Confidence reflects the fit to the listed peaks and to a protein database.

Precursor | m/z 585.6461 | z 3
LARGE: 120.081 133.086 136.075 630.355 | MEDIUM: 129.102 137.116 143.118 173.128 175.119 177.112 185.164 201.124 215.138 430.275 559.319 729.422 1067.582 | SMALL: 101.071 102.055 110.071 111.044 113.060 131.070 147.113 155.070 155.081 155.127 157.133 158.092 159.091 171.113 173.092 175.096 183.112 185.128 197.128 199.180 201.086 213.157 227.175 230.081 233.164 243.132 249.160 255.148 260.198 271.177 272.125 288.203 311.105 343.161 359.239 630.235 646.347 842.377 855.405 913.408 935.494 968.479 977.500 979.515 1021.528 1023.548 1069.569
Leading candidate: LVYM(ox)GFDALVAEAALR
Reliability: firm, 99%
Modifications: oxidation on M4
Molecular formula: C80H127N19O23S
Cleavages seen: 10 of 15
From protein: NEDD8 ultimate buster 1 (NUB1, Q9Y5A7)
Protein positions: 498-513
Assignments:
mz,ion
102.055,imm. E
120.081,imm. F
136.075,imm. Y
143.118,internal VA-CO
157.133,internal AL-CO
158.092,y1-NH3
171.113,internal VA
173.092,internal AE-CO
175.119,y1
185.128,internal AL
185.164,a2
201.086,internal AE
213.157,b2
271.177,y2-NH3
272.125,internal AEA
288.203,y2
311.105,internal YM(ox)
343.161,internal AEAA
359.239,y3
430.275,y4
559.319,y5
630.355,y6
729.422,y7
842.377,b7
913.408,b8

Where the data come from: Biological source: Homo sapiens. Protease for the digest: trypsin. The fragmentation method was HCD.